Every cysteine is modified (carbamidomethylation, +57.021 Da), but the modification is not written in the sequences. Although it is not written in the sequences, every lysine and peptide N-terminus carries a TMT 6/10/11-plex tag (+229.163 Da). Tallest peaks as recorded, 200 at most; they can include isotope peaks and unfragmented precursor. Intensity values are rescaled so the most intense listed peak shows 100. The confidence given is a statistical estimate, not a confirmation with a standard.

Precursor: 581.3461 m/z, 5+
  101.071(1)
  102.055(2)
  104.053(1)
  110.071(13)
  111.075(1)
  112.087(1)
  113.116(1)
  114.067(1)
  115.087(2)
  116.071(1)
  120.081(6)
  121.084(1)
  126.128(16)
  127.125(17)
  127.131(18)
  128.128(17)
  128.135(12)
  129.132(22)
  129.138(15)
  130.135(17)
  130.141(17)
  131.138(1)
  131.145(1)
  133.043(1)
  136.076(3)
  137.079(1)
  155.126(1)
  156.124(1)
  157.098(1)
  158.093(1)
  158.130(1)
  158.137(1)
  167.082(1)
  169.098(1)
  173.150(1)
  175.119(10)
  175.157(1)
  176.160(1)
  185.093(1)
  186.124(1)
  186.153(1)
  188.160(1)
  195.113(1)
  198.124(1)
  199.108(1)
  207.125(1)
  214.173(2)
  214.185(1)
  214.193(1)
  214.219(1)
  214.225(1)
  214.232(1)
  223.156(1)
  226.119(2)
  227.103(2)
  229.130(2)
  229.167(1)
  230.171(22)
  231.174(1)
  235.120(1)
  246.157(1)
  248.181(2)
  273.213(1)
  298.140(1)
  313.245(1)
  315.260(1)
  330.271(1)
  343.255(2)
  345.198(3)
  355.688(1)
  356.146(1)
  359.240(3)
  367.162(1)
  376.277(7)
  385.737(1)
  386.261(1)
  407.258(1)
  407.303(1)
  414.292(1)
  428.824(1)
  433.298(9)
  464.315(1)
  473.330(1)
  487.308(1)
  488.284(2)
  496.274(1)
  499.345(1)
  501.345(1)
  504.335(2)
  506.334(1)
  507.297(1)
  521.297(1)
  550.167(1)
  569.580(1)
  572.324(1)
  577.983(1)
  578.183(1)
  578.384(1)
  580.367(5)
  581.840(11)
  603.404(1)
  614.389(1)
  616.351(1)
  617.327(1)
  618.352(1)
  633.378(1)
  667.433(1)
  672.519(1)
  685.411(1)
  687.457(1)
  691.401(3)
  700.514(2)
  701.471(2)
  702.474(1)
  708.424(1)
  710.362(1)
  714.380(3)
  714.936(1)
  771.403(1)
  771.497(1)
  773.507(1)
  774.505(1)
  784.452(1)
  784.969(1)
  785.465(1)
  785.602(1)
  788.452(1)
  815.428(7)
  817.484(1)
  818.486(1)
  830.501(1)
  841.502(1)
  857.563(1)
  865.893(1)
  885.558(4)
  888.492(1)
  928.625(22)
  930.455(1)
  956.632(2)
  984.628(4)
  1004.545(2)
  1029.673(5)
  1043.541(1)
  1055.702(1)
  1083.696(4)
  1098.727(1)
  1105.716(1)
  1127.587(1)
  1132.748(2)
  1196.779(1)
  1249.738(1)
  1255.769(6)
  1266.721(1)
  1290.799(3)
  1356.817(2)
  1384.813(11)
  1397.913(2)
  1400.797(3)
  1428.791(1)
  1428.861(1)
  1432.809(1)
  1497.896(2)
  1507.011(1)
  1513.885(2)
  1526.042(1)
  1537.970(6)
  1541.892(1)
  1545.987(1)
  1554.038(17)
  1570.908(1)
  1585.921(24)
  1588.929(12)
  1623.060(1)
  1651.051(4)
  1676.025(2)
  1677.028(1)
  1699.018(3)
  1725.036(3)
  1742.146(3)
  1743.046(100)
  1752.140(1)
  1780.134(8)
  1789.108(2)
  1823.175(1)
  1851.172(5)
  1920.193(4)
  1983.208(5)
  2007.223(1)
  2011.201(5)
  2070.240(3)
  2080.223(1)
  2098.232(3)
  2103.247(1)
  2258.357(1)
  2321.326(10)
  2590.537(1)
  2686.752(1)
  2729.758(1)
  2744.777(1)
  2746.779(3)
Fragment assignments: 376.277 y1 | 433.298 y2 | 708.424 y4 | 701.471 b2 | 885.558 b4 | 984.628 b5 | 1083.696 b6 | 1196.779 b7 | 1554.038 b8 | 1780.134 b10 | 1851.172 b11 | 2011.201 b12 | 2098.232 b13 | 691.401 y4-NH3 | 788.452 y5-NH3 | 2080.223 b13-H2O | 857.563 a4 | 956.632 a5 | 1055.702 a6 | 1526.042 a8 | 1752.140 a10 | 1823.175 a11 | 1983.208 a12 | 2070.240 a13 | 101.071 Imm-Q | 102.055 Imm-E | 120.081 Imm-F | 133.043 Imm-C(cam) | 230.171 intact tag | 126.128 reporter ion | 127.125 reporter ion | 127.131 reporter ion | 128.128 reporter ion | 128.135 reporter ion | 129.132 reporter ion | 129.138 reporter ion | 130.135 reporter ion | 130.141 reporter ion | 131.138 reporter ion | 131.145 reporter ion | 121.084 Imm-F M+1 | 231.174 intact tag M+1 | 702.474 b2 M+1
Proposed peptides: {"KNPSVVIKPEACSPQFGK": "near certain, 99%"}
Elemental formula: C120[13C]16H224N28[15N]4O34S
Monoisotopic mass: 2901.6922 Da
Explained intensity: 40%
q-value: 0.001
Protein's organism: Homo sapiens
Observed mass: 2901.694 Da

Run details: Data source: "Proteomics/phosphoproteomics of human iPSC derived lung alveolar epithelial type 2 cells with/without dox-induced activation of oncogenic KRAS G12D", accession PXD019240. Sample source (organism): Homo sapiens. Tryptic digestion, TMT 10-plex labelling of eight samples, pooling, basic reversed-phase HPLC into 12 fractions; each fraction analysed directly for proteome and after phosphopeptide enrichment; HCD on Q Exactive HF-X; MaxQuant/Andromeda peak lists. Sample details: strain: iPSC line with NKX2-1 GFP and SFTPC tdTomato reporters; material: iPSC-derived alveolar epithelial type 2 cells; genotype: doxycycline-inducible KRAS G12D in AAVS1; extract: whole proteome; tmt mix: doxycycline vs vehicle. The enzyme used for digestion was trypsin. Run on Q Exactive HF-X. Where isotope peaks gave a fragment's charge, it was converted to its singly charged m/z.